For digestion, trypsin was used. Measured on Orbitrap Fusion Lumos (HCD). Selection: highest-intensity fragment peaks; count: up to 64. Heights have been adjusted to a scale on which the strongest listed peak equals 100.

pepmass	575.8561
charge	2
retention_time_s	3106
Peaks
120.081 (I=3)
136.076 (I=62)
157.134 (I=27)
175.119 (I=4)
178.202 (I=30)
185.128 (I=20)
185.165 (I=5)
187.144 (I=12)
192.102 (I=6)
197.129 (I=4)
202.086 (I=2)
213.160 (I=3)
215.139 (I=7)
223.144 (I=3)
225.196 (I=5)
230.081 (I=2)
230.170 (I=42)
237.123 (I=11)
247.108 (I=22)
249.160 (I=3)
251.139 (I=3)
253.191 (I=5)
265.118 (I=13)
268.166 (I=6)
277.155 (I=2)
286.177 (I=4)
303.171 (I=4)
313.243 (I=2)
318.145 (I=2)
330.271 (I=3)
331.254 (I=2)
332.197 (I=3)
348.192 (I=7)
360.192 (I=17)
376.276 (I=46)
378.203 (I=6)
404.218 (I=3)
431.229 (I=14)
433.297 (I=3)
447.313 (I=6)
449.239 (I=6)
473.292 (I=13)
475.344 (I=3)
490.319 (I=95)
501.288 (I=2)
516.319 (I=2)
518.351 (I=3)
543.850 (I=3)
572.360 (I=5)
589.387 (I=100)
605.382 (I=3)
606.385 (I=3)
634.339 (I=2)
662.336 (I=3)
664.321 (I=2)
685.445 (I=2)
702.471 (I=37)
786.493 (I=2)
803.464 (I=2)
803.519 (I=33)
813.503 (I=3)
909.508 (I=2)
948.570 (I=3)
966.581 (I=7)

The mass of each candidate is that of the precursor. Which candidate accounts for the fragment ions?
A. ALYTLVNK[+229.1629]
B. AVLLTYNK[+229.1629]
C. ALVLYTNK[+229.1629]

Option A.

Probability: 0.99
What each peak is: 376.28: y1, 490.32: y2, 589.39: y3, 702.47: y4, 803.52: y5, 966.58: y6, 185.13: b2, 348.19: b3, 449.24: b4, 473.29: y2-NH3, 572.36: y3-NH3, 685.45: y4-NH3, 786.49: y5-NH3, 948.57: y6-H2O, 431.23: b4-H2O, 157.13: a2, 185.17: internal-LV-CO, 187.14: internal-TL-CO, 197.13: internal-TL-H2O, 213.16: internal-LV, 215.14: internal-TL, 237.12: internal-YT-CO, 247.11: internal-YT-H2O, 249.16: internal-LY-CO, 265.12: internal-YT, 277.16: internal-LY, 360.19: internal-LYT-H2O, 378.20: internal-LYT, 136.08: immonium Y, 230.17: cleaved tag